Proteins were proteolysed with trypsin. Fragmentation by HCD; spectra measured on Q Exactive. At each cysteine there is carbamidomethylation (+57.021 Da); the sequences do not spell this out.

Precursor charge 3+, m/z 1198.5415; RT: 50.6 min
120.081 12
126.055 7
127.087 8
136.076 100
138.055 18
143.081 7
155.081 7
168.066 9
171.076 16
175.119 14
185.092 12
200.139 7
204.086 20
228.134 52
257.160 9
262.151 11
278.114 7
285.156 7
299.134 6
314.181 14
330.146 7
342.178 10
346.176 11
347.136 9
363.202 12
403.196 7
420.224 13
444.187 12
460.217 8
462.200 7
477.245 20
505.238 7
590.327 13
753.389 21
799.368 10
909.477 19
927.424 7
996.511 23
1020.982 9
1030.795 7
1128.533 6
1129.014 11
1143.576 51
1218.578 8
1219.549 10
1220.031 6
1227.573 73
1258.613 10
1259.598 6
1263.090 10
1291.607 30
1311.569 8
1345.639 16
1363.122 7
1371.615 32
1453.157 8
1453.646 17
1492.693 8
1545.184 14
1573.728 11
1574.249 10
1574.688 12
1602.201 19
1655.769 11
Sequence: GGLYGGPSYCGAPTSQRNDYFSDFSGVYSQISR (confidence 0.99)
Molecular formula: C157H225N43O53S; Theoretical neutral mass: 3592.5954 Da; Precursor error: +2.0 ppm; Neutral mass: 3592.603 Da
Annotation:
120.081: Imm-F
127.087: int(GP-28)
136.076: Imm-Y
155.081: int(GP)
175.119: y1
185.092: int(PS)
200.139: a3
228.134: b3
262.151: y2
278.114: int(YGG)
299.134: int(GGPS)
477.245: a6
505.238: b6
590.327: y5
753.389: y6
909.477: y8
996.511: y9
1020.982: y17^2
1128.533: y19^2
1143.576: y10
1218.578: y21-18^2
1227.573: y21^2
1258.613: y11
1263.090: y22^2
1291.607: y23^2
1345.639: y12
1363.122: y24-17^2
1371.615: y24^2
1453.157: y25^2
1453.646: y25^2 isotope
1492.693: y13
1545.184: y27^2
1602.201: y29^2
1655.769: y14